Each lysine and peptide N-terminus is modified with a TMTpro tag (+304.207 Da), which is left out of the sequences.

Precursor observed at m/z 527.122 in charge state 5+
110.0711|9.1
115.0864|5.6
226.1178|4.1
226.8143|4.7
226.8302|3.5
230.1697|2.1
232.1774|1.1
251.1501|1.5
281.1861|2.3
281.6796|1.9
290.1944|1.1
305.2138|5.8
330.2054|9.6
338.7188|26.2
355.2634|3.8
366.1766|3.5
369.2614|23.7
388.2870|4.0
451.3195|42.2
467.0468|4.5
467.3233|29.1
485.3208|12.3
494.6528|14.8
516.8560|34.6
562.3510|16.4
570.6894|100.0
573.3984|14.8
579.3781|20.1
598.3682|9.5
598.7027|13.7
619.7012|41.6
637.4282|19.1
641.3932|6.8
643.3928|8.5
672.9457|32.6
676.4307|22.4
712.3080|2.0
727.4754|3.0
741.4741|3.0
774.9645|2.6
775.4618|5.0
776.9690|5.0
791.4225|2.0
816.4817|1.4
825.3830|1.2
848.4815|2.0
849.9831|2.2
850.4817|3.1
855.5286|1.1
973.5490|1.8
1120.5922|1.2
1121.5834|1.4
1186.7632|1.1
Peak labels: 451.3195 y1 +K, 579.3781 y2 +Q, 290.1944 y2++, 676.4307 y3 +P, 338.7188 y3++, 849.9831 y12++, 369.2614 b1++ +K, 467.3233 b3++ +PV, 516.8560 b4++ +V, 573.3984 b5++ +L, 637.4282 b6++ +Q, 672.9457 b7++ +A, 741.4741 b8++ +H, 494.6528 b8+++, 855.5286 b10++ +LD, 570.6894 b10+++, 619.7012 b11+++ +M[Oxidation], 562.3510 y2-NH3, 281.6796 y2-NH3++, 330.2054 y3-NH3++, 226.1178 int(PQ), 251.1501 int(HL), 366.1766 int(HLD), 110.0711 imm. H, 305.2138 tag ion, 850.4817 y12++ 13C
Likeliest peptide: KPVVLQAHLDM[Oxidation]VPQK [99%]
Modified residues: oxidation on M11 | Formula: C101[13C]21H206N24[15N]6O30S | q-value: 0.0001 | Precursor neutral mass: 2630.574 Da

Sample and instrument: The proteins underwent trypsin digestion. MS instrument: Orbitrap Fusion Lumos.